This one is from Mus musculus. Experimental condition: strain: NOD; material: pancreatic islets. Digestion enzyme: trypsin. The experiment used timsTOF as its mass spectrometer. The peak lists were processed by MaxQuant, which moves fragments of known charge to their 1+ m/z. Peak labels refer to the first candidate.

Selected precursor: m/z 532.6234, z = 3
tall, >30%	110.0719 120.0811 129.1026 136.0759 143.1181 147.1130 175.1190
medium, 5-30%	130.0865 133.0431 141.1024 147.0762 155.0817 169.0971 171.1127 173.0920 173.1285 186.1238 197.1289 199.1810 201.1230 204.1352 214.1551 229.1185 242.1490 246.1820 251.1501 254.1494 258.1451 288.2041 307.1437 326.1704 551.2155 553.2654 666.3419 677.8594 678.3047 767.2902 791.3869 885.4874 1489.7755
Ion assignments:
147.1130,y1+ +K
246.1820,y2+ +V
173.1285,y3++ +V
677.8594,y11++
171.1127,b1+ +(cam)-L
242.1490,b2+ +A
129.1026,y1-H2O+
130.0865,y1-NH3+
143.1181,a1+
214.1551,a2+
201.1230,EV-CO internal
229.1185,EV internal
251.1501,LH internal
110.0719,Imm-H
136.0759,Imm-Y
Assignment: (cam)-LAYLHSHKDEVVK (tentative)
Observed mass: 1594.848 Da